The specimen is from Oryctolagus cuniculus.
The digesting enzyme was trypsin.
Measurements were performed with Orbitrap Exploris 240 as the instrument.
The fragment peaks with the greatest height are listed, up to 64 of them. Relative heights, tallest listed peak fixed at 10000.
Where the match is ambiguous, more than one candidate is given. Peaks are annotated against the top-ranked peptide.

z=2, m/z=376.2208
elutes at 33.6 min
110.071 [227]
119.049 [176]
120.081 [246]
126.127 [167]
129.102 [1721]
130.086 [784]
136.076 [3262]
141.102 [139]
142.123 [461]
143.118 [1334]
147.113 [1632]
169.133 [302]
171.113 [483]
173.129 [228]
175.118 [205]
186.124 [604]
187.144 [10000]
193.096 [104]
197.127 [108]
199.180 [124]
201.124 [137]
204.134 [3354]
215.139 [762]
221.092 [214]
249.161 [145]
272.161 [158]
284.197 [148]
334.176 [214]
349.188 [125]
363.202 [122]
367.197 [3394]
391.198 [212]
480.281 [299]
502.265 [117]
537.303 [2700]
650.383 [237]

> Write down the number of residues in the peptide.
Residue count: 7.

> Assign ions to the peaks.
147.113 y1 +K | 204.134 y2 +G | 367.197 y3 +Y | 480.281 y4 +I | 537.303 y5 +G | 650.383 y6 +L | 215.139 b2 +TL | 272.161 b3 +G | 129.102 y1-H2O | 130.086 y1-NH3 | 186.124 y2-H2O | 349.188 y3-H2O | 197.127 b2-H2O | 187.144 a2 | 143.118 LG-CO internal | 171.113 LG internal | 193.096 YG-CO internal | 221.092 YG internal | 284.197 LGI internal | 334.176 GIY internal | 391.198 GIYG internal | 136.076 immonium Y

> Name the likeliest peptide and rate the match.
TLGIYGK (99%)

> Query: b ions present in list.
b2 and b3.

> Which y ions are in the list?
y1, y2, y3, y4, y5 and y6.